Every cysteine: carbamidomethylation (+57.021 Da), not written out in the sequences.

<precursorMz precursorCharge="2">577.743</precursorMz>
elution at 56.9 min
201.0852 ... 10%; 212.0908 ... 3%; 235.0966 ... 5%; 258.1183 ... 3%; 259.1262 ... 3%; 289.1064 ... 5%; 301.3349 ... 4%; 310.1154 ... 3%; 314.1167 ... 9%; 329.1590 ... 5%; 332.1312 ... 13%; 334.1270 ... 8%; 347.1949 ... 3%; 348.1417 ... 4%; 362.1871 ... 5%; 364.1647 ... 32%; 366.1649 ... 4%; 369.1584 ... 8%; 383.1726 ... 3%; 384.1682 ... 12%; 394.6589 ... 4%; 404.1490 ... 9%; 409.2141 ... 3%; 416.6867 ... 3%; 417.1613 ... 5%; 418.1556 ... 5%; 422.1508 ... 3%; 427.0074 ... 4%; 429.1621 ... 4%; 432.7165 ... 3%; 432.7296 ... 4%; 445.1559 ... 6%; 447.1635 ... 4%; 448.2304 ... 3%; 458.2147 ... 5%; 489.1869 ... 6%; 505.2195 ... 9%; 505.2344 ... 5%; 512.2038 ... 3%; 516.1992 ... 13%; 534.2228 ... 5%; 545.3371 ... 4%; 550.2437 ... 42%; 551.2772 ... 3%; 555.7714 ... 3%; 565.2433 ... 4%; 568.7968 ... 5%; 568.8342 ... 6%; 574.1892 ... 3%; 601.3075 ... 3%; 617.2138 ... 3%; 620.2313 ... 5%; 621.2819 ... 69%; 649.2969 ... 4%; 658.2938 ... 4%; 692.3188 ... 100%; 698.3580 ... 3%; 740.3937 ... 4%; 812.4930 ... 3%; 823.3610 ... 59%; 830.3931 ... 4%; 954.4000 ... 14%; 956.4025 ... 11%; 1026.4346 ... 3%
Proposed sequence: EAMMAAWCGK, 99%
Modified residues: only the fixed ones | Monoisotopic mass: 1153.4719 Da | Intensity explained: 63% | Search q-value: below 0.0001 | Protein: Dihydrolipoyl dehydrogenase, mitochondrial (dld1, O00087) | Protein positions: 498-507 | Organism: Schizosaccharomyces pombe | Precursor neutral mass: 1153.471 Da | Order not shown by the fragments: E1-A2, C8-K10
Peak identities:
mz,ion
364.1647,y3 +CGK
550.2437,y4 +W
621.2819,y5 +A
692.3188,y6 +A
823.3610,y7 +M
954.4000,y8 +M
201.0852,b2 +EA
332.1312,b3 +M
314.1167,b3-H2O
445.1559,b4-H2O
516.1992,b5-H2O
329.1590,int. AAW
334.1270,int. AMM
418.1556,int. AWC

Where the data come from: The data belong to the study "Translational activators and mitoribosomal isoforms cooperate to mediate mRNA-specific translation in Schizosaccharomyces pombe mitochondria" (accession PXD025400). This sample is of Schizosaccharomyces pombe 927 origin. The study identifies translational activators (Cbp7, Cbp8) and partners controlling Cytb and Cox1 synthesis in fission yeast mitochondria. cMyc-tagged Cbp7, Mrh5 and Ppr4 were immunoprecipitated from mitochondrial extracts, with an untagged wild type as control, and co-purifying proteins were identified by LC-MS/MS. The sample: material: mitochondria; extract: anti-cMyc immunoprecipitate. Proteins were cut into peptides with trypsin. Acquisition was done on timsTOF Pro.